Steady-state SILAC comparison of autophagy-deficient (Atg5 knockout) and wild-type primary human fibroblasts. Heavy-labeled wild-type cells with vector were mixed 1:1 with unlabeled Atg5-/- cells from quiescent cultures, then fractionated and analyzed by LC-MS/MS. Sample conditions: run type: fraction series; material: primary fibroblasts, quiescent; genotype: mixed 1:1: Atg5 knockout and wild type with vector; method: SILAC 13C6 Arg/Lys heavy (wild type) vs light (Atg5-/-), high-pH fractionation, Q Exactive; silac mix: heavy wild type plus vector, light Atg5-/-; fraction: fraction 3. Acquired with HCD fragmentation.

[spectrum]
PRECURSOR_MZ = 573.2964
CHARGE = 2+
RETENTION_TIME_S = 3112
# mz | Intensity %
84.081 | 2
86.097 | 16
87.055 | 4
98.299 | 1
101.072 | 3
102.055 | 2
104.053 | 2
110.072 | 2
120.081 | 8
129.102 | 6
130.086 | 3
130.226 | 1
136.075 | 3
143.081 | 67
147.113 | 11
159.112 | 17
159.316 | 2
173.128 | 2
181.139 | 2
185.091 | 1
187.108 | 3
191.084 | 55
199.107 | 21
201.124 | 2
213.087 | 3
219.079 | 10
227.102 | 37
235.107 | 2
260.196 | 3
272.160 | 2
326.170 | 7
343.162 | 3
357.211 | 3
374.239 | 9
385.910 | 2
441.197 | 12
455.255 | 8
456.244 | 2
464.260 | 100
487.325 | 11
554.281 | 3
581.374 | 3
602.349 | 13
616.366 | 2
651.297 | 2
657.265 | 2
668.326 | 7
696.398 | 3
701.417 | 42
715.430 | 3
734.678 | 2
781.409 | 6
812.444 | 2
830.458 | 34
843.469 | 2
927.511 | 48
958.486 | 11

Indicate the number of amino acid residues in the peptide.
Residues: 10.

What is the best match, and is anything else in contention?
- SMPEVDLNLK - very strong, 99%

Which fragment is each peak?
147.113: y1, 260.196: y2, 374.239: y3, 487.325: y4, 602.349: y5, 701.417: y6, 830.458: y7, 927.511: y8, 464.260: y8(2+), 219.079: b2, 129.102: y1-18, 130.086: y1-17, 357.211: y3-17, 812.444: y7-18, 455.255: y8-18(2+), 191.084: a2, 199.107: internal-PE-28, 227.102: internal-PE, 326.170: internal-PEV, 343.162: internal-DLN, 441.197: internal-PEVD, 456.244: internal-DLNL, 554.281: internal-PEVDL, 668.326: internal-PEVDLN, 84.081: imm K-17, 86.097: imm L/I, 87.055: imm N, 102.055: imm E, 104.053: imm M

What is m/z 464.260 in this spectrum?
The peak at m/z 464.260 belongs to y8(2+), i.e. the last 8 residues (PEVDLNLK), charge 2+.

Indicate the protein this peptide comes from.
Neuroblast differentiation-associated protein AHNAK (AHNAK, Q09666), residues 4130 to 4139.